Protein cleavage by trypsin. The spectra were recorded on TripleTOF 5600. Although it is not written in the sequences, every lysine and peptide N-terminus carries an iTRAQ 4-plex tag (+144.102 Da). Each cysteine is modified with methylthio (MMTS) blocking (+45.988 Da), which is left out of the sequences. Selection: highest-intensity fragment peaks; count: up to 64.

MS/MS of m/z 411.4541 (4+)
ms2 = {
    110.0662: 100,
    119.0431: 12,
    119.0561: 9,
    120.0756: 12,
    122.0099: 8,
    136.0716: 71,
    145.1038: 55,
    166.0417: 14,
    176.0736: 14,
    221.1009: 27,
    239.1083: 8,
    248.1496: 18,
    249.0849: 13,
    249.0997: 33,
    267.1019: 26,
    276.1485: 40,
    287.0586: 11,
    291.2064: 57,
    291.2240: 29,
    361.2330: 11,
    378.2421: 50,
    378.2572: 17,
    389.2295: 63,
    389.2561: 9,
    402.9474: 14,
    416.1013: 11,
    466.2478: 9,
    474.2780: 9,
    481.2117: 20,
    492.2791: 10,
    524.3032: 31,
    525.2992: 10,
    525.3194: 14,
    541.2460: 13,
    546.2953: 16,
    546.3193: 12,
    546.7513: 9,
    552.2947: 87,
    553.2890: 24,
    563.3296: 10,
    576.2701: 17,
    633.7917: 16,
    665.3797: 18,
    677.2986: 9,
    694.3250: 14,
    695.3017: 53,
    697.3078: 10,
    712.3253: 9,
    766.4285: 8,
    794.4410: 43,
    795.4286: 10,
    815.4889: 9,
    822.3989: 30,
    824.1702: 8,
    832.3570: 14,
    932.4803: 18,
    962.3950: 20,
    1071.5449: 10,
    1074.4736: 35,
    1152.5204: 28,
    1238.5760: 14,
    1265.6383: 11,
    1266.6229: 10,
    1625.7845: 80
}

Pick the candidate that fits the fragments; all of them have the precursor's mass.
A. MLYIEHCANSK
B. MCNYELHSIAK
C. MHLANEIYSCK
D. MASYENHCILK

A; MLYIEHCANSK. In terms of matched b and y ions, the counts are 9 for A, 1 for B, 1 for C and 1 for D.

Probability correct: 0.99
Peak assignments:
mz,ion
276.1485,b1
361.2330,a2
378.2421,y2
389.2295,b2
416.1013,internal EHC
466.2478,b6 2+
474.2780,y3-H2O
481.2117,y7-NH3 2+
524.3032,a3
546.2953,y4-NH3
552.2947,b3
563.3296,y4
576.2701,b8 2+
665.3797,b4
694.3250,y5-H2O
695.3017,y5-NH3
712.3253,y5
832.3570,y6-NH3
1074.4736,y8-NH3